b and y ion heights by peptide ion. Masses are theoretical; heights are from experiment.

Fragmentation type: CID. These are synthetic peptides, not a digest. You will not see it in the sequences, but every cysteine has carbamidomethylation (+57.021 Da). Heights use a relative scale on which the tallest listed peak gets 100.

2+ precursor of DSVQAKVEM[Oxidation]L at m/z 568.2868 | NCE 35
279.137 2 = y2; 302.135 18 = b3; 315.166 5 = b6++; 429.222 3 = b8++; 430.193 20 = b4; 501.230 43 = b5; 507.248 24 = y4; 629.325 15 = b6
635.343 61 = y5; 706.380 100 = y6; 728.394 37 = b7; 834.439 99 = y7; 857.436 69 = b8; 933.507 7 = y8; 1004.472 19 = b9; 1020.539 1 = y9

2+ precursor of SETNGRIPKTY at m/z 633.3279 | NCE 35
182.081 1 = y1; 217.082 3 = b2; 283.129 8 = y2; 311.184 1 = y5++; 318.130 1 = b3; 323.151 1 = b6++; 379.693 1 = b7++; 389.235 1 = y6++
411.224 2 = y3; 428.220 2 = b8++; 432.173 1 = b4; 474.767 3 = y8++; 489.194 1 = b5; 492.267 7 = b9++; 508.277 24 = y4; 525.291 27 = y9++
542.791 100 = b10++; 589.812 1 = y10++; 621.361 3 = y5; 645.295 8 = b6; 758.379 44 = b7; 777.462 1 = y6; 834.483 5 = y7; 855.432 2 = b8
948.526 4 = y8; 983.527 27 = b9; 1049.574 4 = y9; 1084.575 1 = b10

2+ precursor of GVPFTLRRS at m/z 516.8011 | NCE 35
157.097 2 = b2; 254.150 1 = b3; 262.151 4 = y2; 266.172 1 = y4++; 316.696 1 = y5++; 386.229 27 = b7++; 390.230 1 = y6++; 401.218 3 = b4
438.756 100 = y7++; 464.280 39 = b8++; 488.290 18 = y8++; 502.266 5 = b5; 531.336 1 = y4; 615.350 21 = b6; 632.384 2 = y5; 771.451 7 = b7
779.452 1 = y6; 876.505 4 = y7; 927.552 1 = b8; 975.573 1 = y8